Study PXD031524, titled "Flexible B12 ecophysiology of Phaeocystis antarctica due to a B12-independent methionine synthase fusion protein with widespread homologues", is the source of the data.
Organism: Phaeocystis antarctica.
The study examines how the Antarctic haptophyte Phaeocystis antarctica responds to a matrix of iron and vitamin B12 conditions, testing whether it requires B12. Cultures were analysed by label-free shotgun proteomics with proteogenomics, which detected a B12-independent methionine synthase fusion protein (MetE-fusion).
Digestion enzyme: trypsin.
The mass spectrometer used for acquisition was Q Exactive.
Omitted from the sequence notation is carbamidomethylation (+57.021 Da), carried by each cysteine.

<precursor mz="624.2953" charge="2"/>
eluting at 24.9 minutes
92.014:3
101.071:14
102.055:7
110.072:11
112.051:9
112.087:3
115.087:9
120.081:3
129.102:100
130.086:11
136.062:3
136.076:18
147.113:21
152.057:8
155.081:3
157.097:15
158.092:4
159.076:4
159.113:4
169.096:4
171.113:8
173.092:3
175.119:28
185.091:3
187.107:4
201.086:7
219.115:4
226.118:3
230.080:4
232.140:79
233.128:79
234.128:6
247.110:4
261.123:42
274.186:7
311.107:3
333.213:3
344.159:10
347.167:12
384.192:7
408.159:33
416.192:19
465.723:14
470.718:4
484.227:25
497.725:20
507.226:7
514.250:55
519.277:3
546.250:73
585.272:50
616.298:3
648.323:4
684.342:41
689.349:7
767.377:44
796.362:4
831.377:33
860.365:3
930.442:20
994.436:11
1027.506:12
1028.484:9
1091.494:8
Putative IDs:
1. GVPYM[+15.9949]VTHDGR	very strong, 99%
PTMs: oxidation on M5
Mass error: -0.3 ppm
Matched intensity: 80%
Cleavages seen: 9 of 10
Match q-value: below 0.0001
Protein match: 40S ribosomal protein S4 (PANT1444_LOCUS15742, A0A7S0F2Y9)
Protein positions: 145-155
Protein's organism: Phaeocystis antarctica
Residues whose order the peaks leave open: G1-V2
Fragment matches:
92.014:3 <none>
101.071:14 <none>
102.055:7 <none>
110.072:11 <H immonium>
112.051:9 <none>
112.087:3 <R-NH3 immonium>
115.087:9 <none>
120.081:3 <none>
129.102:100 <a2>
130.086:11 <none>
136.062:3 <none>
136.076:18 <Y immonium>
147.113:21 <none>
152.057:8 <none>
155.081:3 <none>
157.097:15 <b2>
158.092:4 <y1-NH3>
159.076:4 <none>
159.113:4 <none>
169.096:4 <none>
171.113:8 <none>
173.092:3 <none>
175.119:28 <y1>
185.091:3 <none>
187.107:4 <none>
201.086:7 <none>
219.115:4 <int. M[+15.9949]V-CO>
226.118:3 <none>
230.080:4 <none>
232.140:79 <y2>
233.128:79 <int. PY-CO>
234.128:6 <none>
247.110:4 <int. M[+15.9949]V>
261.123:42 <int. PY>
274.186:7 <none>
311.107:3 <int. YM[+15.9949]>
333.213:3 <none>
344.159:10 <none>
347.167:12 <y3>
384.192:7 <y7-CH4SO²⁺>
408.159:33 <int. PYM[+15.9949]>
416.192:19 <y7²⁺>
465.723:14 <y8-CH4SO²⁺>
470.718:4 <none>
484.227:25 <y4>
497.725:20 <y8²⁺>
507.226:7 <int. VPYM[+15.9949]>
514.250:55 <y9-CH4SO²⁺>
519.277:3 <none>
546.250:73 <y9²⁺>
585.272:50 <y5>
616.298:3 <none>
648.323:4 <none>
684.342:41 <y6>
689.349:7 <none>
767.377:44 <y7-CH4SO>
796.362:4 <none>
831.377:33 <y7>
860.365:3 <none>
930.442:20 <y8-CH4SO>
994.436:11 <y8>
1027.506:12 <none>
1028.484:9 <none>
1091.494:8 <y9>